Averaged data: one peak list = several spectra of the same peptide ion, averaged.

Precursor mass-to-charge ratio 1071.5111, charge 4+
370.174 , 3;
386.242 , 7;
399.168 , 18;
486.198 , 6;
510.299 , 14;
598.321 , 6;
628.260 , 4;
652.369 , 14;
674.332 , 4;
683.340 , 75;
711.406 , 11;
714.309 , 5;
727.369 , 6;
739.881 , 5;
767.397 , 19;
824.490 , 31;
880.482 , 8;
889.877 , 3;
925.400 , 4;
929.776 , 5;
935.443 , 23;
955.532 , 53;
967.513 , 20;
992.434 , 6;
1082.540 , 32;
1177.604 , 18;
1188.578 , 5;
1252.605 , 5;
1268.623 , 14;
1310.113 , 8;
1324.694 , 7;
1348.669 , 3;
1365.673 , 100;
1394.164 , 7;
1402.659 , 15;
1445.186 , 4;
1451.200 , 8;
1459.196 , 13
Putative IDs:
1) KGVTPDIIMPTGNEETETGEKFEDN[Deamidated]ALPWDSIDAATYVK - fairly confident
Modifications: deamidation on N25
Protein match: Tail-specific protease (prc, P23865)
Protein positions: 522-560
Stretches of unproven order: K1-T4, P5-D6, P10-N13, E15-E23, N25-A26, T36-K39
Peak labels:
y12: 1365.673
y12^2: 683.340
b9: 955.532
y10: 1082.540
b8: 824.490
y9: 967.513
y7: 767.397
internal PWD: 399.168
y4: 510.299
y11: 1268.623
y6: 652.369
b7: 711.406
y8: 880.482
b24^2: 1310.113
b13: 1324.694
b4: 386.242
b14^2: 727.369
b6: 598.321
internal PWDS: 486.198
internal PWDSID: 714.309
b23^2: 1252.605
y13^2: 739.881
internal PTGNEE: 628.260
y12-H2O^2: 674.332
internal PTGN: 370.174

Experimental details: Sampled organism(s): Escherichia coli. Ions fragmented via HCD.